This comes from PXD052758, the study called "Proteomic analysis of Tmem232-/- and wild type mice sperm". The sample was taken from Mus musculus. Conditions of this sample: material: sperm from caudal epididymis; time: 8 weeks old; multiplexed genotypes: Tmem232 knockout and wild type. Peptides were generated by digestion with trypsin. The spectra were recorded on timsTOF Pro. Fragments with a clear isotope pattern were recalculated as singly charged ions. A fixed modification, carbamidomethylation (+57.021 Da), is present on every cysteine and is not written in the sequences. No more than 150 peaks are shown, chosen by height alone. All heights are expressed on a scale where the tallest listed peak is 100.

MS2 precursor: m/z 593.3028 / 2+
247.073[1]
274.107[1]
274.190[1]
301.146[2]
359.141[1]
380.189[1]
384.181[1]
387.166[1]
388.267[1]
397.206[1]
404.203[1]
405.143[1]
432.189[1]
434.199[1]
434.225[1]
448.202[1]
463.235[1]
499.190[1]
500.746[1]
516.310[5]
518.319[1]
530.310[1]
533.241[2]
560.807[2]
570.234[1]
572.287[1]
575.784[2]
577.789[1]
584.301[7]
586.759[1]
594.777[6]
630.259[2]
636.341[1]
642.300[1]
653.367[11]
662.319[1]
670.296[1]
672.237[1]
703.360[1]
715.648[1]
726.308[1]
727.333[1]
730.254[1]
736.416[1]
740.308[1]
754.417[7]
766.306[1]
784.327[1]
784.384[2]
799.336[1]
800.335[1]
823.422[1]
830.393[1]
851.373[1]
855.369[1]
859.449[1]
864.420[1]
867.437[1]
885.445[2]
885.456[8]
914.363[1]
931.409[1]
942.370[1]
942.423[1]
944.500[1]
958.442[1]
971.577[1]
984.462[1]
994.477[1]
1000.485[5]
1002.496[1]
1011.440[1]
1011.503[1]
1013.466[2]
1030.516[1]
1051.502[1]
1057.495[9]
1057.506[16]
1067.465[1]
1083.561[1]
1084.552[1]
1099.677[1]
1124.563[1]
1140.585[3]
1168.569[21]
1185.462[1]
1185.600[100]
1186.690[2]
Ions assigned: prec (1185.600) | y9 (1057.506) | y5 (653.367) | y7 (885.456) | prec-H2O(2+) (584.301) | y6 (754.417) | y4 (516.310) | y8 (1000.485) | b3 (301.146) | b5 (533.241) | y6-H2O (736.416) | y8(2+) (500.746) | b9 (1011.503) | b6 (670.296) | y7-H2O (867.437) | internal HEL (380.189) | y5-NH3 (636.341) | b7 (799.336) | a6 (642.300) | internal GDMT (405.143) | b4 (432.189) | b8-NH3(2+) (448.202) | b9-NH3 (994.477) | y2 (274.190) | y7-H2O(2+) (434.225)
Ranked matches: {"KGDMTHELVR": "99%"}
Modified residues: none; Theoretical neutral mass: 1184.5972 Da; Precursor error: -5.2 ppm; Backbone bonds with an ion: 9 of 9; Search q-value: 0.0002; Measured neutral mass: 1184.591 Da